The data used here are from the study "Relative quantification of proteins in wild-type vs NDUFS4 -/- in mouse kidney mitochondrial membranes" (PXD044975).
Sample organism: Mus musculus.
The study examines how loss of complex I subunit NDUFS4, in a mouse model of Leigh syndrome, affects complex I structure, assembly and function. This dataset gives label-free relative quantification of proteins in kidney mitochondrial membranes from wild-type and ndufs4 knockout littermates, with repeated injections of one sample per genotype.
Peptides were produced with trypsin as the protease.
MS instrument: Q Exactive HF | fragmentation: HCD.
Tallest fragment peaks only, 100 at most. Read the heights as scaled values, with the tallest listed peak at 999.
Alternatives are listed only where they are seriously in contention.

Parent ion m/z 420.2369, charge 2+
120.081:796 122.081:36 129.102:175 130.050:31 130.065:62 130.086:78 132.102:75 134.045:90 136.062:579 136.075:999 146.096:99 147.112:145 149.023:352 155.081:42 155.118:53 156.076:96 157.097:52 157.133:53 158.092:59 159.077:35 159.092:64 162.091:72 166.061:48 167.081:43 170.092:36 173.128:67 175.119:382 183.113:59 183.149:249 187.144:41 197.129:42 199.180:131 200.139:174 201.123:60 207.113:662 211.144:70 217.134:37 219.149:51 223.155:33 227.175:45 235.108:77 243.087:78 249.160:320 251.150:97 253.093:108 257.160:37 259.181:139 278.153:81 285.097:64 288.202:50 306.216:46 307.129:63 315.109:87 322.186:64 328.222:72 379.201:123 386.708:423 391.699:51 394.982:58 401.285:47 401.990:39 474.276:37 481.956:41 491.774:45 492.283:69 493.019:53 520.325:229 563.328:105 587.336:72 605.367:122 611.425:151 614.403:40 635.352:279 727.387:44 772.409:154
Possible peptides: {"SFLLTMK": "85%", "another sequence or form": "15%"}
Molecular formula: C39H66N8O10S
Precursor mass error: -3.6 ppm
Cleavages seen: 5 of 6
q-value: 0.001
From protein: UDP-glucuronosyltransferase 3A1 (Ugt3a1, Q3UP75)
Position in protein: 419-425
Neutral mass: 838.459 Da
Order not fixed by the main ion series: S1-F2
Fragment ions: 120.081: Imm-F; 129.102: y_1-H2O; 130.086: y_1-NH3; 147.112: y_1; 207.113: a_2; 235.108: b_2; 278.153: y_2; 328.222: internal LLT; 379.201: y_3; 474.276: y_4-H2O; 492.283: y_4; 605.367: y_5